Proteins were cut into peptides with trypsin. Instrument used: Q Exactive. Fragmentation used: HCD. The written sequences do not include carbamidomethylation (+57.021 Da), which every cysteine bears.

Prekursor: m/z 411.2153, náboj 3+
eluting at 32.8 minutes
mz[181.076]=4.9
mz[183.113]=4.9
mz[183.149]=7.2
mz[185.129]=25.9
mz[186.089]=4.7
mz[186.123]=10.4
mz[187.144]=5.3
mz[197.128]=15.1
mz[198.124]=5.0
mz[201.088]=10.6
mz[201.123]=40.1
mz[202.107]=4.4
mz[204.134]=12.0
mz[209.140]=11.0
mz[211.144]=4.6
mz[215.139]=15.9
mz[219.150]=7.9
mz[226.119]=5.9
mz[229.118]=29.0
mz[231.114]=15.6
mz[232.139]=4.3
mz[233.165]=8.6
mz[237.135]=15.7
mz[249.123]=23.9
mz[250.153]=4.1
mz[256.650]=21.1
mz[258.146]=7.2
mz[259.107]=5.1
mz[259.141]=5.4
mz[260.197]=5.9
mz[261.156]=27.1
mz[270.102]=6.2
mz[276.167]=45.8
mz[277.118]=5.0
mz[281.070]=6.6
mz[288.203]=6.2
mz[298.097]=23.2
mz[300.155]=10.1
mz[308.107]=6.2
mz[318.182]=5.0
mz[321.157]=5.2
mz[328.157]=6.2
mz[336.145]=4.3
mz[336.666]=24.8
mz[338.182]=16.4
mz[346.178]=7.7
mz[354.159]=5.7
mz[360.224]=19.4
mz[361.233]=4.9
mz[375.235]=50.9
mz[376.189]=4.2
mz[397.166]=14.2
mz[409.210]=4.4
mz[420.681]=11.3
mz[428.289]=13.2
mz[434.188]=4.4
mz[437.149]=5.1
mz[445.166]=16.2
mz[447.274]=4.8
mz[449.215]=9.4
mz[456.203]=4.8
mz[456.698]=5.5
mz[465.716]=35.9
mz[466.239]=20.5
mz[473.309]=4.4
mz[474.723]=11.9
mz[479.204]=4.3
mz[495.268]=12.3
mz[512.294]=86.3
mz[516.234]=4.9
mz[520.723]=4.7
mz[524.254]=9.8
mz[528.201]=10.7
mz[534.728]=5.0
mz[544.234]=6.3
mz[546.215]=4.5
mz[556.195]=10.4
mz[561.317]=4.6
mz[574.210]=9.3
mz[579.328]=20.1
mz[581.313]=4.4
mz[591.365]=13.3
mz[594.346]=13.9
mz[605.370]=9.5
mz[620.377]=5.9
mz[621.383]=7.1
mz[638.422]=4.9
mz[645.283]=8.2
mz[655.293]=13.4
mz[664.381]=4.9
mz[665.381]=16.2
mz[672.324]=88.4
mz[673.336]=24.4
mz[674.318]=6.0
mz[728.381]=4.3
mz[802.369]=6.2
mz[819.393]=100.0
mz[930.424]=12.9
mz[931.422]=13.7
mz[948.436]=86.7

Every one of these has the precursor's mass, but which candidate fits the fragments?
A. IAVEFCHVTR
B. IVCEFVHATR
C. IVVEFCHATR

Answer: A, IAVEFCHVTR. In terms of matched b and y ions, the counts are 11 for A, 1 for B and 1 for C.

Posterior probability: 99%
Fragment assignments: int(VT-H2O) = 183.113 | b2 = 185.129 | int(VT) = 201.123 | int(HV-CO) = 209.140 | int(VE) = 229.118 | int(HV) = 237.135 | int(EF-CO) = 249.123 | y4^2 = 256.650 | int(EF-H2O) = 259.107 | y2-NH3 = 259.141 | int(CH-CO) = 270.102 | y2 = 276.167 | int(EF) = 277.118 | int(CH) = 298.097 | int(AVE) = 300.155 | int(FC) = 308.107 | y5^2 = 336.666 | int(HVT) = 338.182 | y3 = 375.235 | int(VEF) = 376.189 | int(CHV) = 397.166 | int(EFC) = 437.149 | int(FCH) = 445.166 | y7-H2O^2 = 465.716 | y7^2 = 474.723 | y4-NH3 = 495.268 | y4 = 512.294 | y8^2 = 524.254 | int(FCHV) = 544.234 | int(EFCH) = 574.210 | y5-NH3 = 655.293 | y5 = 672.324 | y6-NH3 = 802.369 | y6 = 819.393 | y7-H2O = 930.424 | y7-H2O isotope = 931.422 | y7 = 948.436